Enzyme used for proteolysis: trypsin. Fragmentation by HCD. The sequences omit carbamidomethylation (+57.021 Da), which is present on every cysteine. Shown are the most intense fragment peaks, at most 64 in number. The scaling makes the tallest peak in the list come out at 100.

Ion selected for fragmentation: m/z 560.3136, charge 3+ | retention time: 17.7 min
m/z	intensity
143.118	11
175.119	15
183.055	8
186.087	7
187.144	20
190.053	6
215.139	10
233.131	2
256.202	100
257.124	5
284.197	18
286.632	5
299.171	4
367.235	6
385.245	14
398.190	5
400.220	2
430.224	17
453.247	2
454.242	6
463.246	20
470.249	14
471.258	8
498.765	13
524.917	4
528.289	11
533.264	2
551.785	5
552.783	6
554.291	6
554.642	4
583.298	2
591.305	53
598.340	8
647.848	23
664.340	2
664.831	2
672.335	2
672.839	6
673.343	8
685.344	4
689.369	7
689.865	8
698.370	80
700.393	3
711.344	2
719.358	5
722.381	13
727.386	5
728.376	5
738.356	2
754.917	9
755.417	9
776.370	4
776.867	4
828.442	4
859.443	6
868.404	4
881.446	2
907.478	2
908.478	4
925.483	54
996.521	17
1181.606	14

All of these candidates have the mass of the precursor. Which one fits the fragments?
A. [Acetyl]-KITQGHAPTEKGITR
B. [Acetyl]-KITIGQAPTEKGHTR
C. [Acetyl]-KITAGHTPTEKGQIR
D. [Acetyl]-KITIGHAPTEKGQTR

B, [Acetyl]-KITIGQAPTEKGHTR. The counts of b and y ions that match are 6 for A, 15 for B, 6 for C and 8 for D.

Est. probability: 90%
Other candidates: K[Acetyl]ITIGQAPTEKGHTR (5%)
Labelled peaks, taking the likeliest candidate: 256.202 [a2] | 698.370 [y13²⁺] | 925.483 [y8] | 591.305 [y11²⁺] | 647.848 [y12²⁺] | 463.246 [y8²⁺] | 187.144 [internal IT-CO] | 284.197 [b2] | 996.521 [y9] | 175.119 [y1] | 385.245 [b3] | 470.249 [y4] | 1181.606 [y11] | 498.765 [y9²⁺] | 143.118 [a1] | 215.139 [internal IT] | 755.417 [y14²⁺+i] | 754.917 [y14²⁺] | 598.340 [y5] | 689.865 [y13-NH3²⁺] | 689.369 [y13-H2O²⁺] | 186.087 [internal GQ] | 367.235 [b3-H2O] | 454.242 [y8-H2O²⁺] | 727.386 [y6] | 257.124 [internal GQA] | 554.642 [prec-NH3³⁺] | 299.171 [internal IGQ] | 400.220 [internal TIGQ] | 907.478 [y8-H2O]